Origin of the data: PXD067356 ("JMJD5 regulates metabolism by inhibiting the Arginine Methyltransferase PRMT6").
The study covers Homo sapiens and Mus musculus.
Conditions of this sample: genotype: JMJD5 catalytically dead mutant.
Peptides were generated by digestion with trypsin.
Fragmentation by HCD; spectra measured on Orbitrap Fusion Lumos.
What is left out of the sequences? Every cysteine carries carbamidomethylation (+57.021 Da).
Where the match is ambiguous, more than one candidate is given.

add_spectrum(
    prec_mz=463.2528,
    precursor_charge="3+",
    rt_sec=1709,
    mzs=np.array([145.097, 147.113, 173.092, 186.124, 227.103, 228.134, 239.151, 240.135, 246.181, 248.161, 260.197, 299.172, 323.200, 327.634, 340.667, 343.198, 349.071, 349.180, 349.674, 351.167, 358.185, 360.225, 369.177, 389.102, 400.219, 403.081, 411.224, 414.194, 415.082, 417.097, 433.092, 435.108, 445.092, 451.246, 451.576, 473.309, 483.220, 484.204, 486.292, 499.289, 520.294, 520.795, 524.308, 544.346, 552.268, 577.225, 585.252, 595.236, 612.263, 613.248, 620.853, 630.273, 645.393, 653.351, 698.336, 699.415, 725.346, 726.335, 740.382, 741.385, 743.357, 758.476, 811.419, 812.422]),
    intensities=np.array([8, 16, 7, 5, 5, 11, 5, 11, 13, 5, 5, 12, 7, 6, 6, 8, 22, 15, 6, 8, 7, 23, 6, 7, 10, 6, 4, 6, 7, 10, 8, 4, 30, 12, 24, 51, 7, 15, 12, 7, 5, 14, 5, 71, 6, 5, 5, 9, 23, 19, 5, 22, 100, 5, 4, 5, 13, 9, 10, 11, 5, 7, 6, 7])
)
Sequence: QKEDELTALNVK [confident]
Calculated monoisotopic mass: 1386.7355 Da
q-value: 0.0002
Precursor neutral mass: 1386.737 Da
Order taken from the database: Q1-E5
Labelled peaks:
- y1, 147.113
- y2, 246.181
- y3, 360.225
- y4, 473.309
- y5, 544.346
- y6, 645.393
- y6²⁺, 323.200
- y7, 758.476
- b5, 630.273
- b6, 743.357
- y3-NH3, 343.198
- b2-H2O, 239.151
- b2-NH3, 240.135
- b3-NH3, 369.177
- b4-H2O, 483.220
- b4-NH3, 484.204
- b5-H2O, 612.263
- b5-NH3, 613.248
- b6-H2O, 725.346
- b6-NH3, 726.335
- b7-NH3²⁺, 414.194
- int. TA-CO, 145.097
- int. TA, 173.092
- int. LN, 228.134
- int. ALN, 299.172
- int. TALN, 400.219